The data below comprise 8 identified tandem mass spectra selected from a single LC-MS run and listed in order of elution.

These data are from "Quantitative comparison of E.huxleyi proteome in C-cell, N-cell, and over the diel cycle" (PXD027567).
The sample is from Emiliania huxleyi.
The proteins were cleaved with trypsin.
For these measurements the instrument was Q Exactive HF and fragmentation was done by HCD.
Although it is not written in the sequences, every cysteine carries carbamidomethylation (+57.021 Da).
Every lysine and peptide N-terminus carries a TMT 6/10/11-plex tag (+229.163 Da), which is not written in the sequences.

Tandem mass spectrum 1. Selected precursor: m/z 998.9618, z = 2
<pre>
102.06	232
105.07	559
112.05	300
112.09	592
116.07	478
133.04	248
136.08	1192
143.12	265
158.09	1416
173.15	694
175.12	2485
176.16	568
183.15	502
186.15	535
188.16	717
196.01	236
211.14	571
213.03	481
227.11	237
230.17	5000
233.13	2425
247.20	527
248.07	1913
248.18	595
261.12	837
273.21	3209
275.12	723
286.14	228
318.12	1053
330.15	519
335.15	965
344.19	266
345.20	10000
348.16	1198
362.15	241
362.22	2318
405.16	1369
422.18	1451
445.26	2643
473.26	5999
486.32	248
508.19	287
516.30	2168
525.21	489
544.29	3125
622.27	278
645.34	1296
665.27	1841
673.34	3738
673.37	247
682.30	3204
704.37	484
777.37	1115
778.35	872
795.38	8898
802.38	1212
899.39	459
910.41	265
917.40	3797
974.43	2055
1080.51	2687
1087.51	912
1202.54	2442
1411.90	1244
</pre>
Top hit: DQAEEDGIDLPYSCR
Confidence: 99%
Competing matches: none found
Calculated monoisotopic mass: 1995.9047 Da; Share of listed intensity explained: 84%; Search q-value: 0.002; Observed mass: 1995.909 Da
Peak annotations:
102.06: imm(E)
112.09: imm(R-NH3)
133.04: imm(C(cam))
136.08: imm(Y)
158.09: y1-NH3
175.12: y1
183.15: int(LP-CO)
211.14: int(LP)
230.17: intact tag
233.13: int(PY-CO)
248.07: int(SC)
261.12: int(PY)
286.14: int(DGI)
318.12: y2-NH3
330.15: int(PYS-H2O)
335.15: y2
345.20: b1
348.16: int(PYS)
405.16: y3-NH3
422.18: y3
445.26: a2
473.26: b2
508.19: int(PYSC)
516.30: a3
544.29: b3
645.34: a4
665.27: y5-NH3
673.34: b4
682.30: y5
777.37: y6-H2O
778.35: y6-NH3
795.38: y6
802.38: b5
899.39: b6-H2O
910.41: y7
917.40: b6
974.43: b7
1080.51: y9
1087.51: b8
1202.54: b9

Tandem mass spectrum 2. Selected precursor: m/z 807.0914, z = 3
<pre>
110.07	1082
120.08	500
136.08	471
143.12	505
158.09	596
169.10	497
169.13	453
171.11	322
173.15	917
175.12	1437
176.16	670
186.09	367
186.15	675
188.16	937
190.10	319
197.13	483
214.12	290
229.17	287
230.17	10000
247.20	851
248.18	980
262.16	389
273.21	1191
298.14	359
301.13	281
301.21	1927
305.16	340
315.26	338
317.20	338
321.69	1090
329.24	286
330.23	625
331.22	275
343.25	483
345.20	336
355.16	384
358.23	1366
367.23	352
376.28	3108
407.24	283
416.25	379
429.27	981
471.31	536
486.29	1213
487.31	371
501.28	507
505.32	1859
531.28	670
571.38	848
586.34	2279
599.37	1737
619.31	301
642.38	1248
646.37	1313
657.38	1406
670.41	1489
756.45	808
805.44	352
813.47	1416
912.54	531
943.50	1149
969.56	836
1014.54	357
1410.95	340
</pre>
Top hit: QIDAVGVGLQGDCAYHEK isolated at M+1
Confidence: 99%
Competing matches: none found
Calculated monoisotopic mass: 2417.2415 Da; Share of listed intensity explained: 50%; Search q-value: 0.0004; Observed mass: 2418.252 Da (M+1 peak)
Peak annotations:
110.07: imm(H)
136.08: imm(Y)
214.12: int(GVG)
230.17: intact tag
321.69: y3++
330.23: a1
358.23: b1
376.28: y1
471.31: b2
487.31: y2-H2O
505.32: y2
586.34: b3
642.38: y3
657.38: b4
756.45: b5
805.44: y4
813.47: b6
912.54: b7
969.56: b8

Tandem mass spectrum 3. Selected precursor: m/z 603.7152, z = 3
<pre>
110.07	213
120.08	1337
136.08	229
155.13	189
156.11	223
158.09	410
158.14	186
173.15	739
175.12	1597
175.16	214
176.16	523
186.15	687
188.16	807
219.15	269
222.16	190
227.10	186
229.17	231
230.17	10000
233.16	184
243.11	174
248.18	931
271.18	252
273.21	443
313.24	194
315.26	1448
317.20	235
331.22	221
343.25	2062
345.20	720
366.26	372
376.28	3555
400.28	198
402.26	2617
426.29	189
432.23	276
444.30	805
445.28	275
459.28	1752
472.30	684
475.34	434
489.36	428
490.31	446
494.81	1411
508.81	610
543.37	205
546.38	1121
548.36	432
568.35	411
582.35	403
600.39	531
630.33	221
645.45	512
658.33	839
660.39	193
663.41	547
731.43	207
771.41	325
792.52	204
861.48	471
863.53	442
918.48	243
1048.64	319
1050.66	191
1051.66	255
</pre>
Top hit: TKDNVFVGIK isolated at M+1
Confidence: 99%
Competing matches: none found
Calculated monoisotopic mass: 1807.1176 Da; Share of listed intensity explained: 49%; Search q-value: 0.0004; Observed mass: 1808.124 Da (M+1 peak)
Peak annotations:
120.08: imm(F)
230.17: intact tag
331.22: b1
376.28: y1
402.26: b3++
459.28: b4++
489.36: y2
508.81: b5++
546.38: y3
582.35: b6++
645.45: y4
660.39: b8++
792.52: y5

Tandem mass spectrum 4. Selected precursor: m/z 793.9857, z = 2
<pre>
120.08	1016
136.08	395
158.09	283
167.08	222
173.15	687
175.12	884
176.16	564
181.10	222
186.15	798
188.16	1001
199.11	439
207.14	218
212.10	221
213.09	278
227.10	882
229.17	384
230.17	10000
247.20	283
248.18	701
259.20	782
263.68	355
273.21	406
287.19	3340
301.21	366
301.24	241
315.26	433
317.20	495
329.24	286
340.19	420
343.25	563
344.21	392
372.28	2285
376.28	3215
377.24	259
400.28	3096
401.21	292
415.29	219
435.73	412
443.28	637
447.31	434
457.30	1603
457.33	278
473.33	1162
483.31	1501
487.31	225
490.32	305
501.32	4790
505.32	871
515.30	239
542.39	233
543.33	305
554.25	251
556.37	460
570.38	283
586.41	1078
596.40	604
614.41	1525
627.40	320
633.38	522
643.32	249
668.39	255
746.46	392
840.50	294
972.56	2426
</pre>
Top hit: GLTIPELQEK isolated at M+1
Confidence: 99%
Competing matches: none found
Calculated monoisotopic mass: 1584.9493 Da; Share of listed intensity explained: 68%; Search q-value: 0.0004; Observed mass: 1585.957 Da (M+1 peak)
Peak annotations:
199.11: int(PE-CO)
227.10: int(PE)
230.17: intact tag
259.20: a1
287.19: b1
340.19: int(IPE)
372.28: a2
376.28: y1
400.28: b2
473.33: a3
483.31: b3-H2O
487.31: y2-H2O
501.32: b3
505.32: y2
586.41: a4
596.40: b4-H2O
614.41: b4
633.38: y3
746.46: y4
840.50: b6
972.56: y6

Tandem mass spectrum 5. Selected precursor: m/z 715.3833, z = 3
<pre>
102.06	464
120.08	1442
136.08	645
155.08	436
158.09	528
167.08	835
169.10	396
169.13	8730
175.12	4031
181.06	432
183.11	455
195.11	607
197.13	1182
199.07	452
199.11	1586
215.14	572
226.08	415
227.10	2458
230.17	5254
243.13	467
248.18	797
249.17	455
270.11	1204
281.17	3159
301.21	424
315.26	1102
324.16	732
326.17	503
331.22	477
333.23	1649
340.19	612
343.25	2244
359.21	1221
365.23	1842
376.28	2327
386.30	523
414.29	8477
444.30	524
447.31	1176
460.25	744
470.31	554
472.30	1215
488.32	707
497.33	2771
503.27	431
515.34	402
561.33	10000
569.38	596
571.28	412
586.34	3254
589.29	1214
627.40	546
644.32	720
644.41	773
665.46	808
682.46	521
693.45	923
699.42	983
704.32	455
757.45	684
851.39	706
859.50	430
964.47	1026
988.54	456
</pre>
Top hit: LAM(+15.99)PVVPPELFDEAVDR isolated at M+1
Confidence: 99%
Competing matches: none found
Calculated monoisotopic mass: 2142.1234 Da; Share of listed intensity explained: 50%; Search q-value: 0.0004; Observed mass: 2143.128 Da (M+1 peak)
Peak annotations:
102.06: imm(E)
120.08: imm(F)
158.09: y1-NH3
175.12: y1
195.11: y3++
230.17: intact tag
315.26: a1
324.16: int(PPE)
340.19: int(PEL)
343.25: b1
386.30: a2
414.29: b2
460.25: y4
497.33: b3-CH4SO
561.33: b3
571.28: y5-H2O
589.29: y5
644.32: y11++
693.45: b5-CH4SO
704.32: y6
757.45: b5
851.39: y7
964.47: y8

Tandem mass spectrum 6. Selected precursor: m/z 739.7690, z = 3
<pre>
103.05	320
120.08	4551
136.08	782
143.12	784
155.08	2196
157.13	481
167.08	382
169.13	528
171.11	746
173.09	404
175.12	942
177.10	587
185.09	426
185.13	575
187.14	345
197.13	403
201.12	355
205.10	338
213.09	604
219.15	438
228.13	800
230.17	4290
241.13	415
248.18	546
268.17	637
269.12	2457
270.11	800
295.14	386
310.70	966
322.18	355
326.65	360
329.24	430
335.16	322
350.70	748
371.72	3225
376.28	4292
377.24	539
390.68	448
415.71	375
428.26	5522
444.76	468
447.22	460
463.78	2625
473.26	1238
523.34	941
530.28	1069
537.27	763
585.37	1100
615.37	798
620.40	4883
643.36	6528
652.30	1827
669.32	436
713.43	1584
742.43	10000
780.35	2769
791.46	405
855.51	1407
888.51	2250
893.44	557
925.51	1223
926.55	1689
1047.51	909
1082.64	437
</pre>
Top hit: GADGLVIAVGFVPGNPFK isolated at M+1
Confidence: 99%
Competing matches: none found
Calculated monoisotopic mass: 2215.2771 Da; Share of listed intensity explained: 62%; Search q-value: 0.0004; Observed mass: 2216.285 Da (M+1 peak)
Peak annotations:
120.08: imm(F)
143.12: int(GL-CO)
155.08: int(PG)
157.13: int(IA-CO)
169.13: int(VP-CO)
171.11: int(GL)
177.10: int(GF-CO)
185.13: int(IA)
197.13: int(VP)
205.10: int(GF)
228.13: int(AVG)
230.17: intact tag
269.12: int(PGN)
310.70: y3++
376.28: y1
444.76: y6++
473.26: b3
523.34: y2
530.28: b4
615.37: a5
620.40: y3
643.36: b5
742.43: b6
791.46: y5
855.51: b7
888.51: y6
926.55: b8
1082.64: b10

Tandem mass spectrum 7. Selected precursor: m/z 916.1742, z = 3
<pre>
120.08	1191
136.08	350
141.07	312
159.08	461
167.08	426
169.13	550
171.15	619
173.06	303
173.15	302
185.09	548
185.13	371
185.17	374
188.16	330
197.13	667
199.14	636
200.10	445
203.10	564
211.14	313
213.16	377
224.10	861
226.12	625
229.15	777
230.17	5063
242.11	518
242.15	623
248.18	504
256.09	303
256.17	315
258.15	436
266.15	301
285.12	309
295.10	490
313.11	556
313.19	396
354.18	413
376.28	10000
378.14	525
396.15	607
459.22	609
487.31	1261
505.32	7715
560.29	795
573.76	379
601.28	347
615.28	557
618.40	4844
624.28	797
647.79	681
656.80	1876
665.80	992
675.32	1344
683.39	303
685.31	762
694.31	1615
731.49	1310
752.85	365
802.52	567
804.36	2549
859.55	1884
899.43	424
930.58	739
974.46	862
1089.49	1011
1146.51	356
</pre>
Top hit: SQDDEIGDGTTGVVVLAGALLEK isolated at M+1
Confidence: 99%
Competing matches: none found
Calculated monoisotopic mass: 2744.4849 Da; Share of listed intensity explained: 70%; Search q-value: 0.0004; Observed mass: 2745.501 Da (M+1 peak)
Peak annotations:
141.07: int(GT-H2O)
159.08: int(GT)
171.15: int(VV-CO)
173.06: int(GD)
185.09: int(TT-H2O)
185.13: int(LA)
185.17: int(VL-CO)
199.14: int(VV)
200.10: int(AGA)
203.10: int(TT)
213.16: int(VL)
230.17: intact tag
242.15: int(LAG)
256.17: int(GVV)
258.15: int(TGV)
313.19: int(LAGA)
376.28: y1
487.31: y2-H2O
505.32: y2
560.29: b3
618.40: y3
675.32: b4
731.49: y4
802.52: y5
804.36: b5
859.55: y6
899.43: b6-H2O
930.58: y7
974.46: b7
1089.49: b8
1146.51: b9

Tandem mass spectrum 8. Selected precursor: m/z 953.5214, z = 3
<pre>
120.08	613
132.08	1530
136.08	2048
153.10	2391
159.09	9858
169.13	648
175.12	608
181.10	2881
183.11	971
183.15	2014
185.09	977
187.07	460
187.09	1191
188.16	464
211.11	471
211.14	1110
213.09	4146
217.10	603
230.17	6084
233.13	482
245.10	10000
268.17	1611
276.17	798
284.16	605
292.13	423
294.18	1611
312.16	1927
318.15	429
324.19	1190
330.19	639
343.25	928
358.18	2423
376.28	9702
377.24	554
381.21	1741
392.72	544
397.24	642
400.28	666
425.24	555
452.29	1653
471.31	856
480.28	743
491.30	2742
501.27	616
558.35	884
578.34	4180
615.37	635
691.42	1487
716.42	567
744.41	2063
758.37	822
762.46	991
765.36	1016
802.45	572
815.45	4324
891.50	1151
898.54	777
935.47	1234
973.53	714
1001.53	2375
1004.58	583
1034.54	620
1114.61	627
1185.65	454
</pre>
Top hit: LGASGEAWIAPM(+15.99)LPDVIEALSDK isolated at M+1
Confidence: 95%
Competing matches: none found
Calculated monoisotopic mass: 2856.5349 Da; Share of listed intensity explained: 70%; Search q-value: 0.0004; Observed mass: 2857.542 Da (M+1 peak)
Peak annotations:
159.09: imm(W)
183.15: int(LP-CO)
185.09: int(PD-CO)
187.07: int(GE)
211.14: int(LP)
213.09: int(PD)
217.10: int(PM(+15.99)-CO)
230.17: intact tag
245.10: int(PM(+15.99))
312.16: int(PDV)
343.25: b1
358.18: int(PM(+15.99)L)
376.28: y1
400.28: b2
425.24: int(LPDV)
471.31: b3
491.30: y2
558.35: b4
578.34: y3
615.37: b5
691.42: y4
716.42: a6
744.41: b6
762.46: y5
815.45: b7
891.50: y6
973.53: a8
1001.53: b8
1004.58: y7
1114.61: b9
1185.65: b10